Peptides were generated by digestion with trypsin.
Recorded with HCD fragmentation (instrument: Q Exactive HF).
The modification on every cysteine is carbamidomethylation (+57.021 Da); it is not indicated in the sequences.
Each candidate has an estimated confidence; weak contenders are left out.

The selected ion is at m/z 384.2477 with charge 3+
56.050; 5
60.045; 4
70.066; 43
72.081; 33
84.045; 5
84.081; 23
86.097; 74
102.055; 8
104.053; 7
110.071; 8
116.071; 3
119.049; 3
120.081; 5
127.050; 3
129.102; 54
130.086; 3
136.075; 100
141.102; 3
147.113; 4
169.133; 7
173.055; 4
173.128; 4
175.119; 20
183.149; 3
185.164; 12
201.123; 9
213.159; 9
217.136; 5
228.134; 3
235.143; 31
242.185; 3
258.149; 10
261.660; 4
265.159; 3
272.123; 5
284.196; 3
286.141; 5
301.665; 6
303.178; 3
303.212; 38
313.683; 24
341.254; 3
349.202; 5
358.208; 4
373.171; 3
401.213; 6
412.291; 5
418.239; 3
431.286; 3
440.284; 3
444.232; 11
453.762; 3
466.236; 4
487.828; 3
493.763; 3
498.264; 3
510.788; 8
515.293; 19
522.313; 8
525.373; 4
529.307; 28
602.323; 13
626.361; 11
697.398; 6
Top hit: IKVIAPPERK - 0.90
Elemental formula: C53H95N15O13; Monoisotopic mass: 1149.7234 Da; Explained intensity: 50%; Bonds covered: 7 of 9; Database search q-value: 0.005; Precursor neutral mass: 1149.721 Da; Residues whose order the peaks leave open: I1-K2, P7-E8
Annotation:
* 86.097 = L/I immonium
* 129.102 = y1-H2O
* 70.066 = P immonium
* 303.212 = y2
* 72.081 = V immonium
* 529.307 = y4
* 313.683 = y5²⁺
* 84.081 = K-NH3 immonium
* 626.361 = y5
* 102.055 = E immonium
* 697.398 = y6
* 84.045 = E-H2O immonium
* 349.202 = y6²⁺
* 412.291 = internal-KVIA
* 147.113 = y1
* 525.373 = b5
* 130.086 = y1-NH3
* 284.196 = internal-VIA
* 341.254 = b3
* 265.159 = y4²⁺
* 242.185 = b2